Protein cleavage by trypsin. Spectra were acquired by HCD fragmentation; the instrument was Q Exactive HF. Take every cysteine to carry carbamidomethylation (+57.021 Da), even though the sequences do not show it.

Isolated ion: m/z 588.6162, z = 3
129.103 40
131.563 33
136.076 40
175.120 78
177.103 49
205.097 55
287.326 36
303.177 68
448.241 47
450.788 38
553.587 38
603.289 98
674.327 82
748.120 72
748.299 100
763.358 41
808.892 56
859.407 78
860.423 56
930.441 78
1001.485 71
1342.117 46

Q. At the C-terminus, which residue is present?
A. Arginine (R).

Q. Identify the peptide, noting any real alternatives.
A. FGQGVHHAAGQAGNEAGR
Conf.: 99%

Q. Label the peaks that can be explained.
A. 175.120 y1 | 177.103 a2 | 205.097 b2 | 303.177 y3 | 603.289 y6 | 674.327 y7 | 763.358 b7 | 808.892 y17++ | 859.407 y9 | 930.441 y10 | 1001.485 y11

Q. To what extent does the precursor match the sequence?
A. Theoretical m/z = 588.6155, thus error = +1.1 ppm.